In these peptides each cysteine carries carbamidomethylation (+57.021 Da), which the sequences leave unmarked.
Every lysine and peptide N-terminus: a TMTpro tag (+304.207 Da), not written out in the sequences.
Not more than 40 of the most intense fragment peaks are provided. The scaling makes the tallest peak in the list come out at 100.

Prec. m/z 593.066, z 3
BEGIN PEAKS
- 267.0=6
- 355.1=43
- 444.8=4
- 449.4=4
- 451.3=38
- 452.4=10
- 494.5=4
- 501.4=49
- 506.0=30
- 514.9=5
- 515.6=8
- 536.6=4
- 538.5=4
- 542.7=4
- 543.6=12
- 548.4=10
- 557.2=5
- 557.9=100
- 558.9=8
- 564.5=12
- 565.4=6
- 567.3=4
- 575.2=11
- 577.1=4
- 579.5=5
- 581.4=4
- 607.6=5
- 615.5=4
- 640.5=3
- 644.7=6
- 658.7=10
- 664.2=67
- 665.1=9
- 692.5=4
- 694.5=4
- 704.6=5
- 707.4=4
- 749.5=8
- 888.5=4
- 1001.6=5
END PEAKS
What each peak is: 451.3 y1 +K, 564.5 y2 +I, 542.7 y4++ +SK, 581.4 b2 +LY, 694.5 b3 +I, 607.6 b5++ +SK, 664.2 b6++ +I, 452.4 y1 iso1, 565.4 y2 iso1
Top hit: LYISKIK
Conf.: 0.30
Close rivals: LLIIASIGQLK (0.30)
Another sequence also explains some of the peaks.
Neutral mass: 1776.176 Da

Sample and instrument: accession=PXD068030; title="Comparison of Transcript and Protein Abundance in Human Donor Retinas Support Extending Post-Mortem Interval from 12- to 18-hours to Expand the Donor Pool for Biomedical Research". The biological material was derived from Homo sapiens. Enzyme used for proteolysis: trypsin. Peptides were fragmented with CID and the spectra were recorded on Orbitrap Eclipse. MS2 resolution: low (0.5 m/z tolerance).